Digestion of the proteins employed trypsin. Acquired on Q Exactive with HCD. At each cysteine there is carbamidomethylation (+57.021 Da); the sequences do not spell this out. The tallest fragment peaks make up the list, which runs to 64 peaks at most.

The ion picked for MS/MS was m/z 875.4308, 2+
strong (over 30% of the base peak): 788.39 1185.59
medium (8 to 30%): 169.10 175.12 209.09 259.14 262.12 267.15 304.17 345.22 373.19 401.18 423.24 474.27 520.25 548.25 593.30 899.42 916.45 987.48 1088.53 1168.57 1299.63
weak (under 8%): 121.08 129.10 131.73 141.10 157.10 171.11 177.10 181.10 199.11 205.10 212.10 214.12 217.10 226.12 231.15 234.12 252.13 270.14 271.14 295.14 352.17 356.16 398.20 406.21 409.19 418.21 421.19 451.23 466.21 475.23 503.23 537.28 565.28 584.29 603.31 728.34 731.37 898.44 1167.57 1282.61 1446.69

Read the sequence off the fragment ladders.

The precursor appears at m/z 875.4308 with charge 2+; its neutral mass is 1748.847 Da.

With water plus a proton (19.018) as the starting point, the y ladder from the C-terminus reads:
y1 175.12: +156.10 = R
y3 345.22: +170.10 = a gap (could be A + V, or G + L/I, in either order)
y4 474.27: +129.05 = E
y5 603.31: +129.04 = E
y6 731.37: +128.06 = Q
y7 788.39: +57.02 = G
y8 916.45: +128.06 = Q
y9 987.48: +71.03 = A
y10 1088.53: +101.05 = T
y11 1185.59: +97.06 = P
y12 1299.63: +114.04 = N
y13 1446.69: +147.06 = F
MH+ exceeds the last y ion by 303.16, corresponding to a gap (could be F + R, in either order)

Reading the b ions from the N-terminus, with a proton (1.007) as the start:
b? 157.10: +156.09 = a gap (could be R, or G + V, in either order)
b? 304.17: +147.07 = F
b? 451.23: +147.06 = F
b? 565.28: +114.05 = N

So far the sequence reads [156.09 Da]FFNPTAQGQEE[170.10 Da]R, with masses in place of the unread parts.

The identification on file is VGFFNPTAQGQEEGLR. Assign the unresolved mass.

VG accounts for the 156.09 gap (calc. 156.090).
GL accounts for the 170.10 gap (calc. 170.106).
Peptide mass: 1748.848 Da (calculated).

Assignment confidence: near certain
Peak annotations:
129.10 a2
157.10 b2
171.11 int(GL)
175.12 y1
177.10 int(GF-CO)
181.10 int(PT-H2O)
199.11 int(PT)
205.10 int(GF)
212.10 int(NP)
234.12 int(FN-CO)
252.13 int(PTA-H2O)
262.12 int(FN)
267.15 int(FF-CO)
270.14 int(PTA)
295.14 int(FF)
304.17 b3
345.22 y3
352.17 int(GFF)
398.20 int(PTAQ)
409.19 int(FFN)
423.24 a4
451.23 b4
466.21 int(GFFN)
474.27 y4
537.28 a5
548.25 b5-NH3
565.28 b5
584.29 y11-H2O++
593.30 y11++
603.31 y5
731.37 y6
788.39 y7
898.44 y8-H2O
899.42 y8-NH3
916.45 y8
987.48 y9
1088.53 y10
1167.57 y11-H2O
1168.57 y11-NH3
1185.59 y11
1282.61 y12-NH3
1299.63 y12
1446.69 y13